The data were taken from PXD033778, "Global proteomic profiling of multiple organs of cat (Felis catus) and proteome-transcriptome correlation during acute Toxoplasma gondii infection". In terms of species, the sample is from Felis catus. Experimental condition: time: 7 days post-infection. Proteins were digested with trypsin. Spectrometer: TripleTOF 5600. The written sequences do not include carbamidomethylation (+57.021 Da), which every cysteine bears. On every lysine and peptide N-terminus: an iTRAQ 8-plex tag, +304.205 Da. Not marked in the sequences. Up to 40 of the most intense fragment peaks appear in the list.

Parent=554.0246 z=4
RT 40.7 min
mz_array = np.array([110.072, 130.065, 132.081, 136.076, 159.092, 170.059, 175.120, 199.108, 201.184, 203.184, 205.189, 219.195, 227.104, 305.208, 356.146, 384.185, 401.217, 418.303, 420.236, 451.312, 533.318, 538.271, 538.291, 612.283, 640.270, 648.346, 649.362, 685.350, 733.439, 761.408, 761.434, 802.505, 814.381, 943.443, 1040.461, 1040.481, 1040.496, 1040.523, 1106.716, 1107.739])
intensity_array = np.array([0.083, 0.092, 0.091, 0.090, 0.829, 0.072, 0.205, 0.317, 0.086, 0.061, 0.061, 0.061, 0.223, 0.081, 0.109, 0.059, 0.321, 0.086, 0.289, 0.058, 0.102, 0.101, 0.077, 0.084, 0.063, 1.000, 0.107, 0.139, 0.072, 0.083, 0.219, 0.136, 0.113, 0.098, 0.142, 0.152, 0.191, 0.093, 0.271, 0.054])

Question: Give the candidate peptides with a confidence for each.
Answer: DLDLWPEPEEFHPER [secure, 99%]

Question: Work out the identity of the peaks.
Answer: 110.072 = imm. H; 159.092 = imm. W; 175.120 = y1; 199.108 = internal PE-28; 227.104 = internal PE; 356.146 = internal EPE; 384.185 = y3-17; 401.217 = y3; 420.236 = b1; 533.318 = b2; 538.271 = y4; 640.270 = internal PEEFH; 648.346 = b3; 685.350 = y5; 733.439 = a4; 761.434 = b4; 814.381 = y6; 943.443 = y7; 1040.481 = y8

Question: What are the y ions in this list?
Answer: y1, y3, y4, y5, y6, y7 and y8.

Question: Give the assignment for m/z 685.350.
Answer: The signal at m/z 685.350 is annotated y5: the last 5 residues (FHPER), charge 1+.

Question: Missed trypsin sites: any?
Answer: None present.